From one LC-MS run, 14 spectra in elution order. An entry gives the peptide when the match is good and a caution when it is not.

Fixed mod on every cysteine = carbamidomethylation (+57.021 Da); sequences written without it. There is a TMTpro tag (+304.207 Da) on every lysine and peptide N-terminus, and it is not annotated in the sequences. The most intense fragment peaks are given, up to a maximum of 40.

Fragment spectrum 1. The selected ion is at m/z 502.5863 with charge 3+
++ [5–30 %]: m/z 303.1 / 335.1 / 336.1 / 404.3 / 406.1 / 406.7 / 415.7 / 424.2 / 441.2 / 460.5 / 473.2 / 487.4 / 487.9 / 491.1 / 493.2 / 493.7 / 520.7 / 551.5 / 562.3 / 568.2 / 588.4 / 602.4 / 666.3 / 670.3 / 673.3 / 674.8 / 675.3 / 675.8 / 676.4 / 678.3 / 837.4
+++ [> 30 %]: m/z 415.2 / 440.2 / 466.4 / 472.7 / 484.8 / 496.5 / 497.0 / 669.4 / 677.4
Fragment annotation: y2 at 303.1; y5++ at 335.1; b1 at 404.3; y6++ at 415.2; y3 at 440.2; y3 13C at 441.2; y7++ at 472.7; b2-H2O at 487.4; y8-NH3++ at 493.2; precursor-H2O+++ at 496.5; b3 at 562.3; y4 at 568.2; b8++ at 602.4; b9++ at 666.3; y5 at 669.4; y5 13C at 670.3; b4 at 677.4; b4 13C at 678.3; b5 at 837.4
Best candidate: VTGN[Deamidated]CTQHQR, 99%
Mods: deamidation on N4 | Precursor error: -0.4 ppm | Precursor neutral mass: 1504.737 Da

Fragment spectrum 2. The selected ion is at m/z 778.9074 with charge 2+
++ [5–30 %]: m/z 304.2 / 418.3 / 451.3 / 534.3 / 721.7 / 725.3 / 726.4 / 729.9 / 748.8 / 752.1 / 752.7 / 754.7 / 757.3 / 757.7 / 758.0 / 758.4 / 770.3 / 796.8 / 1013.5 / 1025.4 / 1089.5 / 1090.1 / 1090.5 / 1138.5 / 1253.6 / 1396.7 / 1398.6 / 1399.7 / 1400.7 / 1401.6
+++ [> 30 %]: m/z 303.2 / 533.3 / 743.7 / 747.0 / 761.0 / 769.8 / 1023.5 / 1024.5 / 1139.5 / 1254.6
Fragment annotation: y2 at 303.2; b1 or y3 at 418.3; b2 at 533.3; b2 13C at 534.3; a4 at 725.3; precursor-H2O++ at 769.8; y9 at 1023.5; y10 at 1138.5; b9 at 1253.6
Best candidate: LDGYAQSVDQR as its M+1 isotope, 35%
Precursor neutral mass: 1555.800 Da (M+1 peak)

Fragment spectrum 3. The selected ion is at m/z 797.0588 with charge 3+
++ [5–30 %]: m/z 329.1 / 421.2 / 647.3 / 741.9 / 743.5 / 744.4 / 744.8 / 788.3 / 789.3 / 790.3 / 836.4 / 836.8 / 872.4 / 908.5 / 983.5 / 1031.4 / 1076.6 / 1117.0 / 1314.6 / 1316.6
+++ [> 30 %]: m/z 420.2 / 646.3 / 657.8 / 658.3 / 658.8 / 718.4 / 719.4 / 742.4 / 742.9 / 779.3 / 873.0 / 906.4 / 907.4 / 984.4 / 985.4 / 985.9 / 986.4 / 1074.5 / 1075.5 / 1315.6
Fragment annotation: y3 at 329.1; b1 at 420.2; b1 13C at 421.2; b3 at 646.3; b3 13C at 647.3; y12++ at 658.3; b9-H2O++ at 658.8; y6 at 718.4; y14++ at 741.9; y7 at 789.3; b13++ at 836.4; y16++ at 872.4; b5 at 906.4; y9 at 983.5; y18++ or b6-H2O at 985.4; b7 at 1074.5; y12 at 1314.6
Best candidate: DPEPYPAPYAGHAPYEGPR as its M+1 isotope, 99%
Mods: only the fixed ones | Precursor neutral mass: 2388.155 Da (M+1 peak)

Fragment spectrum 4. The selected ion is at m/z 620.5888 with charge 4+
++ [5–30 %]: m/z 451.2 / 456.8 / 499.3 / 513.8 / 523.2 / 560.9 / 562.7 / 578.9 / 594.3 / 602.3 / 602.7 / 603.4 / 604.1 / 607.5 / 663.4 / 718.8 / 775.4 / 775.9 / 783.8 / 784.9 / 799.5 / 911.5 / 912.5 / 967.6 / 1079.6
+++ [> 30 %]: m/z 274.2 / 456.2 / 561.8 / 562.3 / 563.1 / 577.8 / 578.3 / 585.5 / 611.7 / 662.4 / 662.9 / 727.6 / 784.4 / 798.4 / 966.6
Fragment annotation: y1 at 451.2; y11+++ at 523.2; y12+++ at 560.9; y7++ at 561.8; b8++ at 578.3; y3-NH3 at 602.3; y9++ at 662.4; y4 at 775.4; y11++ at 784.4; b5 at 798.4; b5 13C at 799.5; b6 at 911.5
Best candidate: ASTSFLNESNPSYRPAK as its M+2 isotope, 85%
Mods: only the fixed ones | Precursor neutral mass: 2478.326 Da (M+2 peak)

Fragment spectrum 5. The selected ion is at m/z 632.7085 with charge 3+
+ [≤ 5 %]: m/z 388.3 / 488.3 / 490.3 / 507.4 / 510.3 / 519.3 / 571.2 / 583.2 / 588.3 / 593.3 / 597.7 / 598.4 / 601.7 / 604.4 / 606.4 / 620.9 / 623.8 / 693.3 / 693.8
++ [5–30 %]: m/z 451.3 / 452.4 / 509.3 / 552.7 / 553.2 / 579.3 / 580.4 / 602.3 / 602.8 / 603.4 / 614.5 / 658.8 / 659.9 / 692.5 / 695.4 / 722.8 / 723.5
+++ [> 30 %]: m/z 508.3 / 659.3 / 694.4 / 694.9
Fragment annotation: y1 at 451.3; y1 13C at 452.4; y2-H2O at 490.3; y2 at 508.3; y2 13C at 509.3; b8++ at 553.2; y3 at 579.3; b9++ at 602.8; b10++ at 659.3; y4 at 692.5; y4 13C at 693.3; b11++ at 694.9; b12++ at 722.8
Best candidate: NLTAAEAEVLAGK as its M+1 isotope, 90%
Mods: only the fixed ones | Precursor neutral mass: 1895.104 Da (M+1 peak)

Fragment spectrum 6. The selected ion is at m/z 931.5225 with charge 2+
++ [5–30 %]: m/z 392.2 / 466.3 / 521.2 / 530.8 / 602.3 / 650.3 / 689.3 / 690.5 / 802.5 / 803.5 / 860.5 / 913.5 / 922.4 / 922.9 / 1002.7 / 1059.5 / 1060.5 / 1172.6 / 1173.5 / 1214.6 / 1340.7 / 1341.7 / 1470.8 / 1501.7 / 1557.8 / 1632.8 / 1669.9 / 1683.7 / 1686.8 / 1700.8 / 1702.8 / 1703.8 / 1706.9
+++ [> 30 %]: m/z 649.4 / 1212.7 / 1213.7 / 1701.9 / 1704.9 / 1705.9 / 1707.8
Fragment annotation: b1 at 392.2; y9++ at 466.3; b2 at 521.2; y6 at 602.3; b3 at 649.4; b3 13C at 650.3; y7 at 689.3; y8 at 802.5; b6-NH3 or y9-H2O at 913.5; y10 at 1002.7; b7 at 1059.5; b8 at 1172.6; y12 at 1212.7; y13 at 1340.7; b14-NH3 at 1669.9; b14 at 1686.8
Best candidate: SEQPLAELSAVASVR as its M+1 isotope, 95%
Mods: only the fixed ones | Precursor neutral mass: 1861.030 Da (M+1 peak)

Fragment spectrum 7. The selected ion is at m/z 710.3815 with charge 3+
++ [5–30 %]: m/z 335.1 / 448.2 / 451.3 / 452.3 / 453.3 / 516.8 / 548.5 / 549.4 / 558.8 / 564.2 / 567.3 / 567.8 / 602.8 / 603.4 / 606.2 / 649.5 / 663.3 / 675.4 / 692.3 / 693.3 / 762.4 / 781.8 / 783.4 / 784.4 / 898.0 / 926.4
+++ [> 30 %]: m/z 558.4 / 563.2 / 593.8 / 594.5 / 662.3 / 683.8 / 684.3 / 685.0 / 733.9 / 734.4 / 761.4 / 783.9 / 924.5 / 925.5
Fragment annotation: y2 at 335.1; y3 at 448.2; b8-H2O++ at 558.4; y4 at 563.2; y4 13C at 564.2; b8++ at 567.8; b9-H2O++ at 593.8; b9++ at 602.8; b3 at 606.2; y5 at 662.3; y5 13C at 663.3; b4-H2O or b10-H2O++ at 675.4; b10++ at 684.3; b4 at 693.3; b11++ at 733.9; y6 at 761.4; y6 13C at 762.4; b12++ at 783.9; y7 at 924.5
Best candidate: TTVSPEITAYVVDICR as its M+1 isotope, 99%
Mods: only the fixed ones | Precursor neutral mass: 2128.123 Da (M+1 peak)

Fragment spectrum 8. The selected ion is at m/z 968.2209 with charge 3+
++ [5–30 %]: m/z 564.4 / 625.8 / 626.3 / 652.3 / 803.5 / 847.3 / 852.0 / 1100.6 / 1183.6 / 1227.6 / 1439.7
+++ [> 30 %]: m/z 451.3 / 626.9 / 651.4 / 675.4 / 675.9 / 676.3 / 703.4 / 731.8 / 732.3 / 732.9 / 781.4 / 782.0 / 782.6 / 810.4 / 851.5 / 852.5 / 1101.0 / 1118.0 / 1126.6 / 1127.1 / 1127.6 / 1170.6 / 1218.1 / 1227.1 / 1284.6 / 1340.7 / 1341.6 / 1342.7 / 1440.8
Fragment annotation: y1 at 451.3; y2 at 564.4; b9++ at 625.8; y3 at 651.4; y3 13C at 652.3; b4 at 703.4; b11++ at 732.3; b12++ at 781.4; b13++ at 810.4; y5 at 851.5; y18++ at 1100.6; b19++ at 1126.6; y10 at 1340.7; y11 at 1439.7
Best candidate: IVADVPVHDVIVGTTDDTVSLK as its M+1 isotope, 90%
Mods: only the fixed ones | Precursor neutral mass: 2901.641 Da (M+1 peak)

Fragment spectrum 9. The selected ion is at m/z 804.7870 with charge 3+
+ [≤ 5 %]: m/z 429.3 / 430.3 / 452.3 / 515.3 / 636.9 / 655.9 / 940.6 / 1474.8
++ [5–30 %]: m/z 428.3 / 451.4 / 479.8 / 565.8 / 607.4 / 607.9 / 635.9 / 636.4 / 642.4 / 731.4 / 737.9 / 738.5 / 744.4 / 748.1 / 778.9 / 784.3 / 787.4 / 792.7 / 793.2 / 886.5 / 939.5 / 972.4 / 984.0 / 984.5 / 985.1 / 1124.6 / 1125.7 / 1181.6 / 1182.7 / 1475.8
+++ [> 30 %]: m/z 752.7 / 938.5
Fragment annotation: y4 at 428.3; y4 13C at 429.3; b10-H2O++ at 635.9; y6 at 642.4; b11++ at 737.9; y9 at 938.5; y9 13C at 939.5; b16-H2O++ at 984.0; y10 at 1124.6; y11 at 1181.6; y11 13C at 1182.7; b11 at 1474.8
Best candidate: AEIQIVATTGWPQATIGPVR, 90%
Mods: only the fixed ones | Precursor error: -4.4 ppm | Precursor neutral mass: 2411.339 Da

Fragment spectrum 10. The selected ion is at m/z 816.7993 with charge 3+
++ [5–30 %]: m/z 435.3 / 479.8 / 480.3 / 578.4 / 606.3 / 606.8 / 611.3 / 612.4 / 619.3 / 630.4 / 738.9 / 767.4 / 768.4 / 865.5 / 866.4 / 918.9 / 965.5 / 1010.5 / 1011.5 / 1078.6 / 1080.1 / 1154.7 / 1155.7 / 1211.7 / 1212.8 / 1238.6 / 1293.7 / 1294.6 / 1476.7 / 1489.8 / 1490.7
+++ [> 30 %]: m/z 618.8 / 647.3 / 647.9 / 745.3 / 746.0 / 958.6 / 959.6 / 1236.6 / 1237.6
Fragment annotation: b7++ at 479.8; b10++ at 606.8; y11++ at 618.8; b3 at 630.4; y12++ at 647.3; y14++ at 745.3; b7 at 958.6; b7 13C at 959.6; y9 at 1010.5; b19++ at 1080.1; b9 at 1154.7; b9 13C at 1155.7; b10 at 1211.7; y11 at 1236.6; y12 at 1293.7; y12 13C at 1294.6; y14 at 1489.8
Best candidate: LLVVSAAPVGPEPAENPLVDR as its M+1 isotope, 90%
Mods: only the fixed ones | Precursor neutral mass: 2447.376 Da (M+1 peak)

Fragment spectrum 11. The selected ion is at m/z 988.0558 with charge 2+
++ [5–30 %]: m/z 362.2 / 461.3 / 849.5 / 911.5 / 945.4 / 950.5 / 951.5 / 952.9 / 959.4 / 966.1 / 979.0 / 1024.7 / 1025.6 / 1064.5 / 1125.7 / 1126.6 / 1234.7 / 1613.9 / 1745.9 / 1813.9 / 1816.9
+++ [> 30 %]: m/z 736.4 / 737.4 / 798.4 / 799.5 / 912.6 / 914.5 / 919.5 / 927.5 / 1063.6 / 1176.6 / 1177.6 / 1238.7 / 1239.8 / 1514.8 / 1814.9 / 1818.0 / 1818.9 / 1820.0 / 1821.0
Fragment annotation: b1 at 362.2; b2 at 461.3; b4 at 736.4; b4 13C at 737.4; y7 at 798.4; b5 at 849.5; y8 at 911.5; b6 at 950.5; b6 13C at 951.5; y9 at 1024.7; b7 at 1063.6; b7 13C at 1064.5; y10 at 1125.7; b8 at 1176.6; y11 at 1238.7
Best candidate: GVCDLTLLGPVEQIR as its M+1 isotope, 98%
Mods: only the fixed ones | Precursor neutral mass: 1974.097 Da (M+1 peak)

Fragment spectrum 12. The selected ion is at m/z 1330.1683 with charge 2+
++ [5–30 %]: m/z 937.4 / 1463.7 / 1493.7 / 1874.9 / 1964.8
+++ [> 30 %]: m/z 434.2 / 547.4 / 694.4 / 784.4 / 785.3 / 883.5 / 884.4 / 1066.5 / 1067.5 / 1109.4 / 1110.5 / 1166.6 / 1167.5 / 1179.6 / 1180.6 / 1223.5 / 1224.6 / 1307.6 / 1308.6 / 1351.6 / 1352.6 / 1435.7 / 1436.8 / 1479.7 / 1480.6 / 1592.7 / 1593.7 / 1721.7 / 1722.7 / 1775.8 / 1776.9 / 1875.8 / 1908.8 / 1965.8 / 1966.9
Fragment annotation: b1 at 434.2; b2 at 547.4; b3 at 694.4; y7 at 784.4; y7 13C at 785.3; y8 at 883.5; y8 13C at 884.4; b5 at 937.4; b6 at 1066.5; b6 13C at 1067.5; y10 at 1109.4; y11 at 1166.6; y11 13C at 1167.5; b7 at 1179.6; b7 13C at 1180.6; y12 at 1223.5; b8 at 1307.6; b8 13C at 1308.6; y13 at 1351.6; b9 at 1435.7; y14 at 1479.7; y15 at 1592.7; y16 at 1721.7; b13 at 1775.8; b14 at 1874.9; y18 at 1964.8
Best candidate: ELFGWELQQGGPEVGGYGQFR as its M+1 isotope, 98%
Mods: only the fixed ones | Precursor neutral mass: 2658.322 Da (M+1 peak)

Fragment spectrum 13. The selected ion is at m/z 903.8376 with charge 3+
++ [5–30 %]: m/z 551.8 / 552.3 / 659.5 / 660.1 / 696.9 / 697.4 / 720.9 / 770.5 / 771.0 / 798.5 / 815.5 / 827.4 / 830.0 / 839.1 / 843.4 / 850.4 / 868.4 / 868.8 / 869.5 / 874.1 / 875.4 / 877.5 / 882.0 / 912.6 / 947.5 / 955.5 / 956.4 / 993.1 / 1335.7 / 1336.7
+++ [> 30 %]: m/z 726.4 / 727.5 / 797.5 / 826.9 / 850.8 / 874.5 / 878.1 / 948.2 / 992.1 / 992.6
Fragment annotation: b4 at 659.5; b11++ at 696.9; y7 at 726.4; y7 13C at 727.5; b12++ at 770.5; y8 at 797.5; b13++ at 826.9; y9-H2O at 850.4; y9 or b14-H2O++ at 868.4; b14++ at 877.5; y10 at 955.5; b16++ at 956.4; b17++ at 992.1; b10 at 1335.7
Best candidate: GALLDTPYTVGFLTSAAPNAGVIR as its M+1 isotope, 90%
Mods: only the fixed ones | Precursor neutral mass: 2708.491 Da (M+1 peak)

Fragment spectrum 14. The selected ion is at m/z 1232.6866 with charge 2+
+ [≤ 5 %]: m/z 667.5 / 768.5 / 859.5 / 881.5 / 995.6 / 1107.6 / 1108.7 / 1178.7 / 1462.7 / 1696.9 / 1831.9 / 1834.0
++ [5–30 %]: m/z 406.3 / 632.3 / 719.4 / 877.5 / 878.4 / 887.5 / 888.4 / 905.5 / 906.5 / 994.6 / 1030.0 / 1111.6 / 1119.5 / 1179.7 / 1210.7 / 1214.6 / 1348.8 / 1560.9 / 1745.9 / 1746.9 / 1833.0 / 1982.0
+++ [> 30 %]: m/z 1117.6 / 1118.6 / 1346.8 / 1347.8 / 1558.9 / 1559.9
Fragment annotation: b1 at 406.3; b3 at 632.3; y7 at 667.5; b4 at 719.4; y8 at 768.5; a5 at 877.5; y9 at 881.5; b5-H2O at 887.5; b5 at 905.5; b5 13C at 906.5; y10 at 994.6; y20++ at 1030.0; y11 at 1107.6; b7 at 1117.6; y12 at 1178.7; b8 at 1214.6; y14 at 1346.8; y16 at 1558.9; y18 at 1831.9
Best candidate: TPESWPDPAALLLTALGPGPR as its M+1 isotope, 99%
Mods: only the fixed ones | Precursor neutral mass: 2463.359 Da (M+1 peak)

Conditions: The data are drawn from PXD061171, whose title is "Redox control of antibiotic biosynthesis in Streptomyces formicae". Sample from Streptomyces formicae. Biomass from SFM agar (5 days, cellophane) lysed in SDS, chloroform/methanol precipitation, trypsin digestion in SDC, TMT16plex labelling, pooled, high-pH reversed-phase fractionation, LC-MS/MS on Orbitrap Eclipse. Recorded for this sample: material: whole-cell biomass; medium: SFM agar; time: 5 days growth. The enzyme used for digestion was trypsin. The measurements used Orbitrap Eclipse as the mass spectrometer and CID for fragmentation. Fragment tolerance: 0.5 m/z.